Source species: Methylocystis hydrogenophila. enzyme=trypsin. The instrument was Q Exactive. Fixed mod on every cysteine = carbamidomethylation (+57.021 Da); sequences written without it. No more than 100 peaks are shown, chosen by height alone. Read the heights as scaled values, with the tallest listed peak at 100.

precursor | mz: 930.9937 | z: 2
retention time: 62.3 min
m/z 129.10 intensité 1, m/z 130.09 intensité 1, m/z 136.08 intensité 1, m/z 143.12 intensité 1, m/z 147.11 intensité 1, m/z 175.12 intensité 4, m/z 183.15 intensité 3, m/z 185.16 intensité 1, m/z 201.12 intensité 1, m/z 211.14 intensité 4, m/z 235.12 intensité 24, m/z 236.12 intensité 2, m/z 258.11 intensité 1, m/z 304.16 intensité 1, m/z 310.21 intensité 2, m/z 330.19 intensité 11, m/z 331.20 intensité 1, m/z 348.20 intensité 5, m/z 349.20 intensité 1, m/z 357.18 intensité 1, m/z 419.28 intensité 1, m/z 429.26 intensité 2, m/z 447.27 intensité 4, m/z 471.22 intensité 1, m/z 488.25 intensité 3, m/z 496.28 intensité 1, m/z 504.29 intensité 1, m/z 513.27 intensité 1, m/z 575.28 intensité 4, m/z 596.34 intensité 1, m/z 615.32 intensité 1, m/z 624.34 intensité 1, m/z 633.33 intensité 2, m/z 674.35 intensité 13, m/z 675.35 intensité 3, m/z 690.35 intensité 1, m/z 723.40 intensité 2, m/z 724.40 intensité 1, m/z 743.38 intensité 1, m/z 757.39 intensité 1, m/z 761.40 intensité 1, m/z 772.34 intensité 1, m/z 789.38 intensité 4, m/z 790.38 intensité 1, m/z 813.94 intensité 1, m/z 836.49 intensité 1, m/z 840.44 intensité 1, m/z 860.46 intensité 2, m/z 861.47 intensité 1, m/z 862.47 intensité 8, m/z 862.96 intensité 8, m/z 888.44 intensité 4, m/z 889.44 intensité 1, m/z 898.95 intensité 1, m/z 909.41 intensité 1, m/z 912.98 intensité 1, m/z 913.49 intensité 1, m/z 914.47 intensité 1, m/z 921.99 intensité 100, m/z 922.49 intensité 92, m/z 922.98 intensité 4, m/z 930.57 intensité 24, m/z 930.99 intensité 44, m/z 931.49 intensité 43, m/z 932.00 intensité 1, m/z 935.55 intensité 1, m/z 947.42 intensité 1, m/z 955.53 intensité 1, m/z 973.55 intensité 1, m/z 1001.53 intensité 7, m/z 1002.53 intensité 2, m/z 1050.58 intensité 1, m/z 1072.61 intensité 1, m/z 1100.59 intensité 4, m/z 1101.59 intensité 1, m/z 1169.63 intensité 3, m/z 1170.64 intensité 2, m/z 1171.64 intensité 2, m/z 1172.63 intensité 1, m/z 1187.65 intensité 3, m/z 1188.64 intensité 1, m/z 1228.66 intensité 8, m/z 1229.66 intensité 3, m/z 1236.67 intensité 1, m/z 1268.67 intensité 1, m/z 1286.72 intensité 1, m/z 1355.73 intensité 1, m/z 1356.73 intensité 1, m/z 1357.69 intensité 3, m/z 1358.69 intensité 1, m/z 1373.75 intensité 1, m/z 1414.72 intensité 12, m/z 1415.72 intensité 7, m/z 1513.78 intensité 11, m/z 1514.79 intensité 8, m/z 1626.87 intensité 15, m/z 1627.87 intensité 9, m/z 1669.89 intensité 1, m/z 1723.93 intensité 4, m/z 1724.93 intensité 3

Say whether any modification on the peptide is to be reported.
No, nothing to report.

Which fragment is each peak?
precursor-H2O++ at 921.99 | precursor-H2O++ M+1 at 922.49 | precursor++ at 930.99 | precursor++ M+1 at 931.49 | b2 at 235.12 | y16 at 1626.87 | y6 at 674.35 | y14 at 1414.72 | y15 at 1513.78 | b3-H2O at 330.19 | y16 M+1 at 1627.87 | y17++ at 862.47 | y15 M+1 at 1514.79 | y12 at 1228.66 | y17++ M+1 at 862.96 | y9 at 1001.53 | y14 M+1 at 1415.72 | b3 at 348.20 | y8 at 888.44 | y17 at 1723.93 | int(PI) at 211.14 | y7 at 789.38 | y5 at 575.28 | b4 at 447.27 | precursor-H2O++ M+2 at 922.98 | y10 at 1100.59 | y1 at 175.12 | int(PI-CO) at 183.15 | y12 M+1 at 1229.66 | b12-H2O at 1169.63 | y4 at 488.25 | y17 M+1 at 1724.93 | y6 M+1 at 675.35 | b12 at 1187.65 | y13 at 1357.69 | int(PIV) at 310.21 | y11 at 1171.64 | b4-H2O at 429.26 | b9 at 860.46 | b6 at 633.33 | y9 M+1 at 1002.53 | b2 M+1 at 236.12 | b12-H2O M+1 at 1170.64 | b6-H2O at 615.32 | y10 M+1 at 1101.59 | y4-NH3 at 471.22 | precursor++ M+2 at 932.00 | y7 M+1 at 790.38 | int(PIVGE) at 496.28 | b11 at 1072.61 | b5 at 504.29 | y13 M+1 at 1358.69 | b8 at 761.40 | y11 M+1 at 1172.63 | int(EGAV) at 357.18 | b10 at 973.55 | y15++ at 757.39 | b13 at 1286.72 | b14-H2O at 1355.73 | b14 at 1373.75 | a4 at 419.28 | b14-H2O M+1 at 1356.73 | b3-H2O M+1 at 331.20 | b10-H2O at 955.53 | y7-NH3 at 772.34 | int(EGA) at 258.11 | b9 M+1 at 861.47 | y16++ at 813.94 | y2 at 304.16 | b8-H2O at 743.38 | b3 M+1 at 349.20

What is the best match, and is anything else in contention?
HPIVGEGAVIVDVSPSER, 99%